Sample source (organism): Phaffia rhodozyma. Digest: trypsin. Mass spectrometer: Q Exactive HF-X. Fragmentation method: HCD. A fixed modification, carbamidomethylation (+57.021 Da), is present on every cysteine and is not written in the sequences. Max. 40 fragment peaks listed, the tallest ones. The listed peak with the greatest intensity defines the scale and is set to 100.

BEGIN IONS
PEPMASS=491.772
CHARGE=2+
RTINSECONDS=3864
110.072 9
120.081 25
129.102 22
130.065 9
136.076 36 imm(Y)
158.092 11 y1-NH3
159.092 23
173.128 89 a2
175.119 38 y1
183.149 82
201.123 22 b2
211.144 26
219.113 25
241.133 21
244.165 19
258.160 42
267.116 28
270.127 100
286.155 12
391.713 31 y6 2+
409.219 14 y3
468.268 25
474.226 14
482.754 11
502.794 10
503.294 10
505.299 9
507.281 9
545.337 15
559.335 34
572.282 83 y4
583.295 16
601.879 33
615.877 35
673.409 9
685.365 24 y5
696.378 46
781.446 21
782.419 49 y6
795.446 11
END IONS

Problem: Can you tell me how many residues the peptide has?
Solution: Length: 8 residues.

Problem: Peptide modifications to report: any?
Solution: None to report.

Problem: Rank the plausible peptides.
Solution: SLPIYAYR (confident)

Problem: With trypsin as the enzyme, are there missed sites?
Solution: Zero missed sites.

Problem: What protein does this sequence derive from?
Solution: RNA helicase (A0A0F7SPM9), residues 468 to 475.

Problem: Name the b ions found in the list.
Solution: b2.

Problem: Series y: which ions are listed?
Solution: y1, y3, y4, y5 and y6.